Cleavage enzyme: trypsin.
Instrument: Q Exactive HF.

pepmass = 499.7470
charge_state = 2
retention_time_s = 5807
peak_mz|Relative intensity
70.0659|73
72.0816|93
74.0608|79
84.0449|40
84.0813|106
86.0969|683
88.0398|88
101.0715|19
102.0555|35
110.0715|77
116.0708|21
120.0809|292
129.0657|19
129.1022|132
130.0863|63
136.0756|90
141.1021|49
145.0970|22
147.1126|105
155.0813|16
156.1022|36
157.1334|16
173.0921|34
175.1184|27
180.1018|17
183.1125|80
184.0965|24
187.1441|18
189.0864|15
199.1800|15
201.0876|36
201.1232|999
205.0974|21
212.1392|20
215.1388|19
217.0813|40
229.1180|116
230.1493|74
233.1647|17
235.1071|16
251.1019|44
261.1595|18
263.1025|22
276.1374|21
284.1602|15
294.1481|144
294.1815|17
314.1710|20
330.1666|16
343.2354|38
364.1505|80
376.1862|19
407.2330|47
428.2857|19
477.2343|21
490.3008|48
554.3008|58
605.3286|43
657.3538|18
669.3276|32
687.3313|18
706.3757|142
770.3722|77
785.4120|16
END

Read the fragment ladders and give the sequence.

The precursor has m/z 499.7470 and charge 2+, which gives a neutral mass of 997.479 Da.

Stepping through the y ions from the C-terminus, beginning from water plus a proton (19.018):
y1 147.1126: +128.0948 = K
y2 294.1481: +147.0355 = M(+15.99)
y3 407.2330: +113.0849 = L/I
y4 554.3008: +147.0678 = F
y5 669.3276: +115.0268 = D
y6 770.3722: +101.0446 = T
From the last y ion to the intact peptide (MH+): 228.11 = a gap (could be D + L/I, or E + V, in either order)

Series: b; read from: N-terminus; start: a proton (1.007):
b2 229.1180: +228.1107 = a gap (could be D + L/I, or E + V, or M + P, in either order)
b3 330.1666: +101.0486 = T

These steps get as far as {228.1107}TDFLM[Oxidation]K, leaving the gaps open. Each L may be isoleucine.

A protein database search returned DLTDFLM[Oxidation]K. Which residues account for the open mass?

The gap of 228.1107 is DL, calculated 228.111.
Whole peptide: calculated 997.479 Da, measured 997.479.

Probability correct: 99%
Fragment ions: 147.1126 y1; 294.1481 y2; 407.2330 y3; 554.3008 y4; 669.3276 y5; 770.3722 y6; 229.1180 b2; 330.1666 b3; 129.1022 y1-H2O; 130.0863 y1-NH3; 230.1493 y2-CH4SO; 276.1374 y2-H2O; 343.2354 y3-CH4SO; 490.3008 y4-CH4SO; 605.3286 y5-CH4SO; 706.3757 y6-CH4SO; 687.3313 b6-H2O; 88.0398 a1; 201.1232 a2; 187.1441 internal-LT-CO; 189.0864 internal-TD-CO; 215.1388 internal-LT; 217.0813 internal-TD; 233.1647 internal-FL-CO; 235.1071 internal-DF-CO; 261.1595 internal-FL; 263.1025 internal-DF; 364.1505 internal-TDF; 376.1862 internal-DFL; 477.2343 internal-LTDF; 74.0608 Imm-T; 84.0813 Imm-K-NH3; 86.0969 Imm-L/I; 120.0809 Imm-F